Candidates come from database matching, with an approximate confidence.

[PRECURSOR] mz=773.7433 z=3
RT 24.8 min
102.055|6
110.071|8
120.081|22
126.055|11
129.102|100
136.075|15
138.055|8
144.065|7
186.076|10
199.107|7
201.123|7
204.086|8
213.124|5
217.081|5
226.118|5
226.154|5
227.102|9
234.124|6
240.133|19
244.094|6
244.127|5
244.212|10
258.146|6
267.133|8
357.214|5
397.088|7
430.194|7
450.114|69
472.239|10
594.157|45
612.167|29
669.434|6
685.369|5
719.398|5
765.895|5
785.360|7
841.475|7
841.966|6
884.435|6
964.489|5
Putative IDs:
#1 KEVDSPEVKAKTKQIQENFT (0.90)
Matched intensity: 18%; Bond coverage: 7 of 19; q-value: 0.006
Peak identities: 102.055 y1-H2O; 120.081 F immonium; 240.133 b2-H2O; 258.146 b2; 267.133 y2; 357.214 b3; 472.239 b4; 785.360 b7; 841.475 b15++; 884.435 b8

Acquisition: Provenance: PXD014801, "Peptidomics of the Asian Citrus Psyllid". The biological material was derived from Diaphorina citri. Take into account that no protease digestion was applied to these peptides. Recorded on Orbitrap Fusion Lumos.